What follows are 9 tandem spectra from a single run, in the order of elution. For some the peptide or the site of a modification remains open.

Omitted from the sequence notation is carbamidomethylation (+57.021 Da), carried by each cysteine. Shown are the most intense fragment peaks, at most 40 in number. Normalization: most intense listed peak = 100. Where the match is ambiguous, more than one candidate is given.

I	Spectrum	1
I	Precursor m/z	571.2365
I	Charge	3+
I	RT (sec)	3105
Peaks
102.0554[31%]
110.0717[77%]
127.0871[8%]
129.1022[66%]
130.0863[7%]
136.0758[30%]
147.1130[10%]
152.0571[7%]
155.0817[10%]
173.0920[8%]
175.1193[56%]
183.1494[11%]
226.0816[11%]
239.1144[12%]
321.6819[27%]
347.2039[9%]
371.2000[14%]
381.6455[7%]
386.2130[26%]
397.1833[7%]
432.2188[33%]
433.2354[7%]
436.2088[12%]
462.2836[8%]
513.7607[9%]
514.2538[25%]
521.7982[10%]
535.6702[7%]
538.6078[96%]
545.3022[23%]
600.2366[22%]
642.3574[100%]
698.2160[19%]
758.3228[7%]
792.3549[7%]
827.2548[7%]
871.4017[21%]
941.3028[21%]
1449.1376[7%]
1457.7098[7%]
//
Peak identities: 175.12 (y1 +R); 432.22 (y3 +QE); 545.30 (y4 +I); 642.36 (y5 +P); 321.68 (y5 2+); 698.22 (b6); 827.25 (b7 +E); 941.30 (b8 +N); 535.67 (b9 2+ +E); 600.24 (b6-H3PO4); 102.06 (immonium E)
Proposed sequence: SRDS(ph)GDENEPIQER
Posterior probability: 0.55
Not ruled out: S(ph)RDSGDENEPIQER [0.40]
Organism: Homo sapiens
Precursor neutral mass: 1710.688 Da

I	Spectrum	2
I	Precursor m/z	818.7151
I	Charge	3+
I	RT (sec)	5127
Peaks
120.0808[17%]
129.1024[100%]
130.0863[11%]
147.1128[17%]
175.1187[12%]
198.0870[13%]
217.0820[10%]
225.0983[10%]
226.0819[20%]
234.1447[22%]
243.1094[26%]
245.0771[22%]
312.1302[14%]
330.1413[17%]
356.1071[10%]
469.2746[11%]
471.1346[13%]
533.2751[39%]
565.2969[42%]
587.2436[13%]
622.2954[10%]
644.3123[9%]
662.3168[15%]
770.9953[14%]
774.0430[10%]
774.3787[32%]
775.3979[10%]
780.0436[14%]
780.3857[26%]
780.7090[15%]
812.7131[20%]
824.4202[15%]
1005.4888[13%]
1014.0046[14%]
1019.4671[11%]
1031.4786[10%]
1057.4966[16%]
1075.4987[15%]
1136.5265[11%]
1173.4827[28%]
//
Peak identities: 147.11 (y1 +K); 234.14 (y2 +S); 565.30 (y5 +PSF); 1173.48 (y10); 587.24 (y10 2+); 243.11 (b2 +QN); 330.14 (b3 +S); 129.10 (y1-H2O); 130.09 (y1-NH3); 1075.50 (y10-H3PO4); 780.39 (y14-H3PO4 2+); 1014.00 (y19-H3PO4 2+); 225.10 (b2-H2O); 226.08 (b2-NH3); 312.13 (b3-H2O); 1136.53 (b11-NH3); 812.71 (precursor-H2O 3+); 120.08 (immonium F)
Proposed sequence: QNSPAGNKENIKPNETS(ph)PSFSK
Posterior probability: 0.75
Not ruled out: QNSPAGNKENIKPNET(ph)SPSFSK [0.10]
Organism: Homo sapiens
Precursor neutral mass: 2453.123 Da

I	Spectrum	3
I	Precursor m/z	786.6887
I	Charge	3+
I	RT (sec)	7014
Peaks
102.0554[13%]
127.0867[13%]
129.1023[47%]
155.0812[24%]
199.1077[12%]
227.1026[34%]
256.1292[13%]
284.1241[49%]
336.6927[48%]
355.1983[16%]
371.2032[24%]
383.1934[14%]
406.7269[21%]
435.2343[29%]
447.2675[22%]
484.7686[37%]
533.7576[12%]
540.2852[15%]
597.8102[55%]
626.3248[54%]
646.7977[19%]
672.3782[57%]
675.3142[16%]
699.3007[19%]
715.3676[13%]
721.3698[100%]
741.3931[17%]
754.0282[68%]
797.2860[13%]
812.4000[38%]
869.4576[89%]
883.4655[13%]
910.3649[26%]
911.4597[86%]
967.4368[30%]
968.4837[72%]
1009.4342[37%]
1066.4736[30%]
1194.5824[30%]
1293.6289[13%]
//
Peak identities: 447.27 (y4); 672.38 (y6 +PQ); 336.69 (y6 2+); 967.44 (y9 +GAS(ph)); 533.76 (y10 2+ +V); 646.80 (y12 2+ +PE); 675.31 (y13 2+ +G); 797.29 (b7); 910.36 (b8 +L); 1009.43 (b9 +V); 129.10 (y1-H2O); 741.39 (y7-H3PO4); 371.20 (y7-H3PO4 2+); 406.73 (y8-H3PO4 2+); 869.46 (y9-H3PO4); 435.23 (y9-H3PO4 2+); 484.77 (y10-H3PO4 2+); 597.81 (y12-H3PO4 2+); 626.32 (y13-H3PO4 2+); 699.30 (b7-H3PO4); 911.46 (b9-H3PO4); 968.48 (b10-H3PO4); 1194.58 (b12-H3PO4); 754.03 (precursor-H3PO4 3+); 127.09 (int. GP-CO); 155.08 (int. GP); 199.11 (int. PE-CO); 227.10 (int. PE); 284.12 (int. GPE); 383.19 (int. VGPE); 102.06 (immonium E)
Proposed sequence: S(ph)AASREDLVGPEVGAS(ph)PQSGRK
Posterior probability: 0.80
Not ruled out: SAAS(ph)REDLVGPEVGAS(ph)PQSGRK [0.10]
Organism: Homo sapiens
Precursor neutral mass: 2357.044 Da

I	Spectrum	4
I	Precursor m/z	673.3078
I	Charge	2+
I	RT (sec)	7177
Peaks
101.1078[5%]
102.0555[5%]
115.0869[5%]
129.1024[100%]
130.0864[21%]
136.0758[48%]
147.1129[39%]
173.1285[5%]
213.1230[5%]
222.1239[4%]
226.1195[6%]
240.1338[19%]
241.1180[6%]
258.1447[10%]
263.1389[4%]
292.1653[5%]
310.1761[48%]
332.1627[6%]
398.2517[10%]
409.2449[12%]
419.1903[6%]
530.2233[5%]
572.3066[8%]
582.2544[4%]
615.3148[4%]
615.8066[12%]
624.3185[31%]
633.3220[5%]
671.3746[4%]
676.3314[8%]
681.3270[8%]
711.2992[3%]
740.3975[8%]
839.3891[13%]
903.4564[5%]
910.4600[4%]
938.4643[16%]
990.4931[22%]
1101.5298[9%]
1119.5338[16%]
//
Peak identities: 147.11 (y1 +K); 310.18 (y2 +Y); 409.24 (y3 +V); 572.31 (y4 +Y); 671.37 (y5 +V); 258.14 (b2 +KE); 129.10 (y1-H2O); 130.09 (y1-NH3); 292.17 (y2-H2O); 740.40 (y6-H3PO4); 903.46 (y7-H3PO4); 990.49 (y8-H3PO4); 1119.53 (y9-H3PO4); 240.13 (b2-H2O); 241.12 (b2-NH3); 676.33 (b6-H3PO4); 839.39 (b7-H3PO4); 938.46 (b8-H3PO4); 1101.53 (b9-H3PO4); 101.11 (a1); 624.32 (precursor-H3PO4 2+); 263.14 (int. VY); 102.06 (immonium E); 136.08 (immonium Y)
Proposed sequence: KESYS(ph)VYVYK
Posterior probability: 0.95
Precursor mass error: +0.6 ppm
Share of listed intensity explained: 83%
Precursor neutral mass: 1344.601 Da
Order not fixed by the main ion series: K1-E2, S3-S5

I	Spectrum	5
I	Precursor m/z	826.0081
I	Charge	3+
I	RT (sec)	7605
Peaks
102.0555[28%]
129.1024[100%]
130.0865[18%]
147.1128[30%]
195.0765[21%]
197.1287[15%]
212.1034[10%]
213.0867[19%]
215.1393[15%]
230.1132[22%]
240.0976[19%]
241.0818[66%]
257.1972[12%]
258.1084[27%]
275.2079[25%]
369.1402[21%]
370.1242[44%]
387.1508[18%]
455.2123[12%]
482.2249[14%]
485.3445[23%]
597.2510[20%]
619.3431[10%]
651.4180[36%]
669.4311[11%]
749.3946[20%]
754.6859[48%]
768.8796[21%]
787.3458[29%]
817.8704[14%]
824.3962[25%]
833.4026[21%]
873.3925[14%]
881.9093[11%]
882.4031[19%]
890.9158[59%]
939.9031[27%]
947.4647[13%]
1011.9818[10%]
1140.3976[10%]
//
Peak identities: 147.11 (y1 +K); 275.21 (y2 +K); 485.34 (y4 +PI); 749.39 (y6 +PS(ph)); 258.11 (b2 +QE); 387.15 (b3 +E); 129.10 (y1-H2O); 130.09 (y1-NH3); 257.20 (y2-H2O); 651.42 (y6-H3PO4); 619.34 (y11-H3PO4 2+); 817.87 (y14-H3PO4 2+); 939.90 (y16-H3PO4 2+); 240.10 (b2-H2O); 241.08 (b2-NH3); 369.14 (b3-H2O); 370.12 (b3-NH3); 482.22 (b4-H2O); 597.25 (b5-H2O); 230.11 (a2); 102.06 (immonium E)
Proposed sequence: QEEIDES(ph)DDDLDDKPS(ph)PIKK
Posterior probability: 0.99
Precursor mass error: +1.8 ppm
Share of listed intensity explained: 61%
Organism: Homo sapiens
Precursor neutral mass: 2475.002 Da
Order not fixed by the main ion series: Q1-E2, I4-K14, P15-S16, P17-I18

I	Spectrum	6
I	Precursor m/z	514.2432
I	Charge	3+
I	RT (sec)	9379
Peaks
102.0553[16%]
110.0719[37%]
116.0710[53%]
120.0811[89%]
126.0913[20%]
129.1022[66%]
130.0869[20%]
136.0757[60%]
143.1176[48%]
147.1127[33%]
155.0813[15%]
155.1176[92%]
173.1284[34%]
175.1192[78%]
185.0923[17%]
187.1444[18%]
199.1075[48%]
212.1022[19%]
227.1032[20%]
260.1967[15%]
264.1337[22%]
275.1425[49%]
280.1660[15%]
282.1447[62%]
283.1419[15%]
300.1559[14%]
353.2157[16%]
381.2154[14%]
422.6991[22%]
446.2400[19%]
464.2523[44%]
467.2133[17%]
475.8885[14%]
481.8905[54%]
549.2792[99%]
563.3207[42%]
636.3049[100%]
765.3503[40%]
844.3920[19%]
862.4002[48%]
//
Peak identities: 175.12 (y1 +R); 549.28 (y4 +PNY); 275.14 (y4 2+); 636.30 (y5 +S); 765.35 (y6 +E); 862.40 (y7 +P); 844.39 (y7-H2O); 422.70 (y7-H2O 2+); 280.17 (b3-H3PO4); 381.22 (b4-H3PO4); 282.14 (int. PTT-H2O); 300.16 (int. PTT); 102.06 (immonium E); 136.08 (immonium Y)
Proposed sequence: S(ph)LPTTVPESPNYR
Posterior probability: 0.70
Not ruled out: SLPT(ph)TVPESPNYR [0.10]; SLPTT(ph)VPESPNYR [0.10]
Organism: Homo sapiens
Precursor neutral mass: 1539.708 Da

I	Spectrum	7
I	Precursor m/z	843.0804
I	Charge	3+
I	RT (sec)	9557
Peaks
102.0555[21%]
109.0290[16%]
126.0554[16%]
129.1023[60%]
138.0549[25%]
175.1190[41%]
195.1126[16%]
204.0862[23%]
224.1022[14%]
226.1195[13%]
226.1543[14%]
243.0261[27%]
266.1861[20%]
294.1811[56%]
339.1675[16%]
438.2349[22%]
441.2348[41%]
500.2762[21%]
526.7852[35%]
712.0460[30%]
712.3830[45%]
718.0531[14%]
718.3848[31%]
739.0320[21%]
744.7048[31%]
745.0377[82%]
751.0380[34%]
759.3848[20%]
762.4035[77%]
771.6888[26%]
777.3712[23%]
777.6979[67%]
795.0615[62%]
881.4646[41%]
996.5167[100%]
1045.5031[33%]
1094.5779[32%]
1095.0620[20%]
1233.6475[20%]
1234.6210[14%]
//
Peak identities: 175.12 (y1 +R); 881.46 (y8); 441.23 (y8 2+); 1233.65 (y12); 1045.50 (y20 2+); 795.06 (y23 3+ +PPV); 339.17 (b4); 438.23 (b5 +V); 996.52 (y20-H3PO4 2+); 1094.58 (y22-H3PO4 2+); 224.10 (b3-H2O); 294.18 (int. PPV)
Proposed sequence: GSPPVPGGPRQPS(ph)PGPTPPPFPGNR
Posterior probability: 0.85
Precursor mass error: +1.0 ppm
Share of listed intensity explained: 36%
Organism: Homo sapiens
Precursor neutral mass: 2526.219 Da
Order not fixed by the main ion series: G1-S2, P6-S13, P14-T17, P18-N24

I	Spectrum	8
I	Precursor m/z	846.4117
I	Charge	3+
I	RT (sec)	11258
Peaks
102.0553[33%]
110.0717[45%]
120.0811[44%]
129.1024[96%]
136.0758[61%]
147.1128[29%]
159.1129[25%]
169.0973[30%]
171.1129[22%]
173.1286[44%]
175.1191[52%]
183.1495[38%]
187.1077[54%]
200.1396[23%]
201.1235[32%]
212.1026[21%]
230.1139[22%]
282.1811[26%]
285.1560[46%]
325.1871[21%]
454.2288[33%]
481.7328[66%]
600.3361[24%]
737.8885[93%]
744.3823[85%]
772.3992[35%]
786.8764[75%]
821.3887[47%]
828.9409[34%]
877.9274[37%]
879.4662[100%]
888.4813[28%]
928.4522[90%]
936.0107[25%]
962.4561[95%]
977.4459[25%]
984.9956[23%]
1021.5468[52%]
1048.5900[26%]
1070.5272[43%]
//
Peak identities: 175.12 (y1 +R); 744.38 (y6); 786.88 (y13 2+); 977.45 (y16 2+ +TLS(ph)); 187.11 (b2 +VS); 737.89 (y13-H3PO4 2+); 821.39 (y14-H3PO4 2+); 877.93 (y15-H3PO4 2+); 928.45 (y16-H3PO4 2+); 985.00 (y17-H3PO4 2+); 1070.53 (y19-H3PO4 2+); 169.10 (b2-H2O); 282.18 (b3-H2O); 454.23 (b5-NH3); 159.11 (a2); 171.11 (int. IG); 173.13 (int. SI-CO); 201.12 (int. SI); 285.16 (int. IGN); 325.19 (int. PVQ); 110.07 (immonium H)
Proposed sequence: VSIGNITLS(ph)PAISRHS(ph)PVQMNR
Posterior probability: 0.80
Not ruled out: VSIGNITLS(ph)PAIS(ph)RHSPVQMNR [0.10]
Organism: Homo sapiens
Precursor neutral mass: 2536.213 Da

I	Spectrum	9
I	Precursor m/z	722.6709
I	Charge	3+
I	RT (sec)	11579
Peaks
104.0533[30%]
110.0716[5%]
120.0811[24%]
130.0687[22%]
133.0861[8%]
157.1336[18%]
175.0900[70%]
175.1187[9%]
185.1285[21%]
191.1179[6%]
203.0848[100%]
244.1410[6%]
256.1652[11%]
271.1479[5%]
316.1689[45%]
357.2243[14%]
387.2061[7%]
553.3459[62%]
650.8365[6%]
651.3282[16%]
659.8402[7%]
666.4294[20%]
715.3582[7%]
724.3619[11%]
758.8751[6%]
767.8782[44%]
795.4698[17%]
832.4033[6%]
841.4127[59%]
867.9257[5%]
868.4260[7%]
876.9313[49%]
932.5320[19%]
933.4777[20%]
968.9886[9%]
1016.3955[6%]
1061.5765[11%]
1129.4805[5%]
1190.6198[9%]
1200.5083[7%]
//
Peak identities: 175.12 (y1 +R); 651.33 (y5); 203.08 (b2 +MA); 316.17 (b3 +L); 387.21 (b4 +A); 244.14 (y2-H3PO4); 357.22 (y3-H3PO4); 553.35 (y5-H3PO4); 666.43 (y6-H3PO4); 795.47 (y7-H3PO4); 932.53 (y8-H3PO4); 1061.58 (y9-H3PO4); 1190.62 (y10-H3PO4); 659.84 (y11-H3PO4 2+); 724.36 (y12-H3PO4 2+); 767.88 (y13-H3PO4 2+); 841.41 (y14-H3PO4 2+); 876.93 (y15-H3PO4 2+); 933.48 (y16-H3PO4 2+); 968.99 (y17-H3PO4 2+); 175.09 (a2); 157.13 (int. AL-CO); 185.13 (int. AL); 256.17 (int. ALA); 104.05 (immonium M); 110.07 (immonium H); 120.08 (immonium F)
Proposed sequence: MALAFSEQEEHELPVLS(ph)R
Posterior probability: 0.99
Precursor mass error: +2.1 ppm
Share of listed intensity explained: 88%
Organism: Homo sapiens
Precursor neutral mass: 2164.991 Da
Order not fixed by the main ion series: M1-A2, F5-L13, P14-S17

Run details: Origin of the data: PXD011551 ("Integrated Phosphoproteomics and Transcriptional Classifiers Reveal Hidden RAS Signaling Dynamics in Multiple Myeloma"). The sample was prepared from Homo sapiens. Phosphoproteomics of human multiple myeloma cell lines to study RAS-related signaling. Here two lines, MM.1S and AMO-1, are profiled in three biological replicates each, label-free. The sample: health: multiple myeloma; strain: MM.1S; extract: phosphopeptide enrichment (Fe3+-IMAC). Digestion enzyme: trypsin. Peptides were fragmented with HCD and the spectra were recorded on Q Exactive Plus.